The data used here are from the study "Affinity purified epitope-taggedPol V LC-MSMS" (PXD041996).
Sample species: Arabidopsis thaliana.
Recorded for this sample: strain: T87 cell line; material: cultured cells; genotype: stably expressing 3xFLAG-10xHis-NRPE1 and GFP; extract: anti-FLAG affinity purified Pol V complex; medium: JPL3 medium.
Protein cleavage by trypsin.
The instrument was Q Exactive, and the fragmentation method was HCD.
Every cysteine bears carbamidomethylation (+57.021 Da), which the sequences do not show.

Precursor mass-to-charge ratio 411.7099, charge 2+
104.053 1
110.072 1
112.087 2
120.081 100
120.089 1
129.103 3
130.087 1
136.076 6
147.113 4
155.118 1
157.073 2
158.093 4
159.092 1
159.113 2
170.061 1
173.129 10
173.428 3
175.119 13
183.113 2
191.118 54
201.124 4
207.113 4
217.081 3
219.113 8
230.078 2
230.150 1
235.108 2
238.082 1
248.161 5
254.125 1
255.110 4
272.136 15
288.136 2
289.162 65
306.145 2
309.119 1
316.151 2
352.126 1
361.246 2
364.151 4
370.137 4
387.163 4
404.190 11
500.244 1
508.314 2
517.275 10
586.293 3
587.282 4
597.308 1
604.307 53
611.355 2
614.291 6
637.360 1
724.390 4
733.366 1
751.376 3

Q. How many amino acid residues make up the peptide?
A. 7 amino acid residues.

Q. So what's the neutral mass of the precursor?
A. Computed: 821.405 Da. Method: (m/z − 1.00728) × 2.

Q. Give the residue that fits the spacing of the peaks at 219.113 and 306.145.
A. The observed gap, 87.032, agrees with the residue mass of serine (S), 87.032.

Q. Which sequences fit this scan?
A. AFSLDNR
Conf.: 99%

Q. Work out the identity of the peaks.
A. 175.119 y1+ | 289.162 y2+ | 404.190 y3+ | 517.275 y4+ | 604.307 y5+ | 751.376 y6+ | 219.113 b2+ | 306.145 b3+ | 158.093 y1-NH3+ | 272.136 y2-NH3+ | 387.163 y3-NH3+ | 500.244 y4-NH3+ | 586.293 y5-H2O+ | 587.282 y5-NH3+ | 733.366 y6-H2O+ | 288.136 b3-H2O+ | 191.118 a2+ | 173.129 int SL-CO | 183.113 int SL-H2O | 201.124 int SL | 207.113 int FS-CO | 230.078 int DN | 235.108 int FS | 316.151 int SLD | 112.087 immonium R-NH3 | 120.081 immonium F

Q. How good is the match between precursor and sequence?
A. Theoretical m/z = 411.7089, thus error = +2.5 ppm.

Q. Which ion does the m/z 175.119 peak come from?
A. The ion at m/z 175.119 is y1+, corresponding to the last residue (R), charge 1+.

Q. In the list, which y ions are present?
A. y1, y2, y3, y4, y5 and y6.